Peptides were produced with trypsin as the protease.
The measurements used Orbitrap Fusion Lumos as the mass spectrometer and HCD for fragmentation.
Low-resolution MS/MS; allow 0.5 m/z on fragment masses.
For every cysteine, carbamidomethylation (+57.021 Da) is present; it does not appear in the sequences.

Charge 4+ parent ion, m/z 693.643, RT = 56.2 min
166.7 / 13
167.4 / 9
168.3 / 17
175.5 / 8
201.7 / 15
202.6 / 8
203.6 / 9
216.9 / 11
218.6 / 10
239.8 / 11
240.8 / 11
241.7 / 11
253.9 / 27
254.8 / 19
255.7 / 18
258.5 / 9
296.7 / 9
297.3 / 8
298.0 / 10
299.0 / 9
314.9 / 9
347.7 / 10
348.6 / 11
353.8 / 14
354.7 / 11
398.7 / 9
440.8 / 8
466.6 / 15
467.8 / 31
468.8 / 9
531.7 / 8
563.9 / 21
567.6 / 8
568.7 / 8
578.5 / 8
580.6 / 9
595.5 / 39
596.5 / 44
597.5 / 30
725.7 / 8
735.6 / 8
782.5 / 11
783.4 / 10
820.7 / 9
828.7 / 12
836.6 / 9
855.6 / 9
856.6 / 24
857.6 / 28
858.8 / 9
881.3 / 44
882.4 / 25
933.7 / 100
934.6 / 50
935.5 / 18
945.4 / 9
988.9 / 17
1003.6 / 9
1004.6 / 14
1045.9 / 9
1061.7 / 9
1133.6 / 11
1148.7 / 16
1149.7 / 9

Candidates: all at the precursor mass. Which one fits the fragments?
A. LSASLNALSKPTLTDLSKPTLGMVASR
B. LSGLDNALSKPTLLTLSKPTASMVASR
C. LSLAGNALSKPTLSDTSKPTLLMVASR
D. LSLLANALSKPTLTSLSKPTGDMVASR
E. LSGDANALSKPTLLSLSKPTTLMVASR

D, sequence LSLLANALSKPTLTSLSKPTGDMVASR. Compare the matched b and y ions: 9 for A, 7 for B, 6 for C, 17 for D and 7 for E.

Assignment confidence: 99%
Matched peaks:
y3^2 167.4
y4^2 216.9
y9 933.7
y10 1061.7
y10^2 531.7
y11 1148.7
y14^2 725.7
y17^2 881.3
y18^2 945.4
y19^2 988.9
y9 M+1 934.6
y11 M+1 1149.7